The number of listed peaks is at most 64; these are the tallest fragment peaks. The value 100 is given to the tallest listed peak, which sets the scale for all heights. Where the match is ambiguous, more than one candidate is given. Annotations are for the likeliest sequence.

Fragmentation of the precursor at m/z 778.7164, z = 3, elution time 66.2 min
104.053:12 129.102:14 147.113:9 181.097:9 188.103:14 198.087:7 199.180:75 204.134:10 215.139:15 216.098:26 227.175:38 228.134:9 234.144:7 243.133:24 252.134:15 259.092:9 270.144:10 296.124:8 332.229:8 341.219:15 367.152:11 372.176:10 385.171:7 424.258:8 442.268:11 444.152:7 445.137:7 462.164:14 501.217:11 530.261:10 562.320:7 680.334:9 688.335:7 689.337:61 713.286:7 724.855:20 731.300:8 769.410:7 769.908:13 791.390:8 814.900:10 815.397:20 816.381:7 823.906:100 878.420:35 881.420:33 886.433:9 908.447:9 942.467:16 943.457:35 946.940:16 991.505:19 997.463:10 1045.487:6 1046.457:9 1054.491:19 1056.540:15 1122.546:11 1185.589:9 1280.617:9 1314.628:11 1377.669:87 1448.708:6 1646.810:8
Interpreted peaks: 147.113 y1 +K, 204.134 y2 +G, 332.229 y3 +K, 562.320 y5 +TE, 791.390 y7 +ND, 878.420 y8 +S, 991.505 y9 +I, 1122.546 y10 +M, 1280.617 y12 +GT, 1377.669 y13 +P, 689.337 y13^2, 1448.708 y14 +A, 724.855 y14^2, 1646.810 y16 +PT, 823.906 y16^2, 881.420 y17^2 +D, 946.940 y18^2 +M, 997.463 y19^2 +T, 1054.491 y20^2 +N, 227.175 b2 +LL, 341.219 b3 +N, 442.268 b4 +T, 688.335 b6 +MD, 886.433 b8 +PT, 129.102 y1-H2O, 680.334 y13-H2O^2, 814.900 y16-H2O^2, 815.397 y16-NH3^2, 1045.487 y20-H2O^2, 424.258 b4-H2O, 199.180 a2, 188.103 internal NT-CO, 198.087 internal NT-H2O, 216.098 internal NT, 228.134 internal LN, 252.134 internal PTA-H2O, 270.144 internal PTA, 385.171 internal DPTA, 462.164 internal NTMD, 104.053 imm M
Suggested sequence: LLNTMDPTAPGTMISNDTEKGK 0.99
PTMs: none
Formula: C97H164N26O36S2
Precursor mass error: +1.3 ppm
Cleavages seen: 16 of 21
Precursor neutral mass: 2333.127 Da
Residues whose order the peaks leave open: P7-T8, G11-T12, N16-D17, T18-E19
Another precursor seems to contribute: IEEELGANAVYGYK, charge 2, m/z 778.38; its peaks: 243.133 b2, 372.176 b3, 501.217 b4, 530.261 y4, 942.467 y9

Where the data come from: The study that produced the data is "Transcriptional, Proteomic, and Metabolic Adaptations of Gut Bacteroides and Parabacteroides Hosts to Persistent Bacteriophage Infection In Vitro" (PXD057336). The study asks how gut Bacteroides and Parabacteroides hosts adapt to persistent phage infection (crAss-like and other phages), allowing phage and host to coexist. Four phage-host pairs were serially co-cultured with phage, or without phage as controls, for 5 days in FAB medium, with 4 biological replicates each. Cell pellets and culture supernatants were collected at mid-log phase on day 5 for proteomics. Proteolysis: trypsin. The peptide ions were fragmented by HCD; the mass spectrometer was Orbitrap Exploris 480.